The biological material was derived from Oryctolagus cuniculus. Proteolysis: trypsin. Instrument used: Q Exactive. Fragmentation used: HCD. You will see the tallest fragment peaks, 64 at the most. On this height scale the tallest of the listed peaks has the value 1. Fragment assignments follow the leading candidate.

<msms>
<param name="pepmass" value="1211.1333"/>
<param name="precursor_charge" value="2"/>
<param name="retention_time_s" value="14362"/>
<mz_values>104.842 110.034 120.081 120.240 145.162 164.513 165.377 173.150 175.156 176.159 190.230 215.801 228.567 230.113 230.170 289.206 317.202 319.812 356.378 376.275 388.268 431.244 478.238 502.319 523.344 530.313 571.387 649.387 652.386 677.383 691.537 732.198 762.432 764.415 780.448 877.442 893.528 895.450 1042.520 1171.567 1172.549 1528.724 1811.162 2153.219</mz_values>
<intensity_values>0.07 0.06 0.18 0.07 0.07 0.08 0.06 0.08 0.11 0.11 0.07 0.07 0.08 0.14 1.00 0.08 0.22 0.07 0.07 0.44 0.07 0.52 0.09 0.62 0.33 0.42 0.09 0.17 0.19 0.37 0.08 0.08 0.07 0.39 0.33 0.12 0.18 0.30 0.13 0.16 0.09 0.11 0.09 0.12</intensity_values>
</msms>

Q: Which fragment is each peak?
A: 230.170 whole tag, 502.319 a3, 431.244 b2, 376.275 y1, 530.313 b3, 764.415 b5, 677.383 b4, 523.344 y2, 780.448 y4, 895.450 b6, 317.202 b1, 652.386 y3, 893.528 y5, 120.081 F immonium, 649.387 a4, 1171.567 b8, 230.113 internal QT, 1042.520 b7, 877.442 b6-18, 1528.724 b11, 289.206 a1, 762.432 y4-18

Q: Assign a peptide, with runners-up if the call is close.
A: [TMT6plex]-SNVFSMFEQTQIQEFK[TMT6plex] (high)

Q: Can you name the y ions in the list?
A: y1, y2, y3, y4 and y5.

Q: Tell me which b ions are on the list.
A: b1, b2, b3, b4, b5, b6, b7, b8 and b11.

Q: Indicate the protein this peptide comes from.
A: Myosin regulatory light chain 2, ventricular/cardiac muscle isoform (MYL2, Q7M2V4), residues 15 to 30.

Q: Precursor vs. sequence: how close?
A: Error in ppm: +2.8 (calculated m/z 1211.1299).